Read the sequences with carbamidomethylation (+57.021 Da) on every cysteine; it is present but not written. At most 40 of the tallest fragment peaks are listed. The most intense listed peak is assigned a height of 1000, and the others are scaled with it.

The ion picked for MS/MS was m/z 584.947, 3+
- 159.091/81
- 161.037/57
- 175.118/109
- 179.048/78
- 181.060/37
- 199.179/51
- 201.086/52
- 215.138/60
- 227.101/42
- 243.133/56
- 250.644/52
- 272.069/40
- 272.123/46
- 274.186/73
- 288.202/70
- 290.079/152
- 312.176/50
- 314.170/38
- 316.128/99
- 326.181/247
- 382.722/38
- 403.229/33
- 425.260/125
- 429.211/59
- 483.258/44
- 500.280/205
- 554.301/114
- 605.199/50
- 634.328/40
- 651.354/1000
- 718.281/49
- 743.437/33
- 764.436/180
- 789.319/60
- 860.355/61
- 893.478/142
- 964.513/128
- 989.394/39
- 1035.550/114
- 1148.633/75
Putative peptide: CQ(deam)WELAAELPEIHR (confidence 0.99)
Elemental formula: C77H117N21O24S
Bonds covered: 11 of 13
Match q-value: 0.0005
Neutral mass: 1751.819 Da
Order taken from the database: C1-Q2, W3-E4
Peaks accounted for: 651.354 -> y5, 326.181 -> y5(2+), 764.436 -> y6, 290.079 -> b2, 893.478 -> y7, 964.513 -> y8, 425.260 -> y3, 1035.550 -> y9, 554.301 -> y4, 175.118 -> y1, 316.128 -> int(Q(deam)W), 159.091 -> imm. W, 1148.633 -> y10, 860.355 -> b7, 789.319 -> b6, 215.138 -> int(EL-CO), 429.211 -> int(WEL), 243.133 -> int(EL), 201.086 -> int(AE), 312.176 -> y2, 605.199 -> b4, 718.281 -> b5, 272.123 -> int(AAE), 227.101 -> int(PE), 634.328 -> y5-NH3, 272.069 -> b2-H2O, 989.394 -> b8, 314.170 -> int(ELA), 382.722 -> y6(2+)

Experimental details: Proteolysis was carried out with trypsin. The measurements used Orbitrap Fusion Lumos as the mass spectrometer and HCD for fragmentation.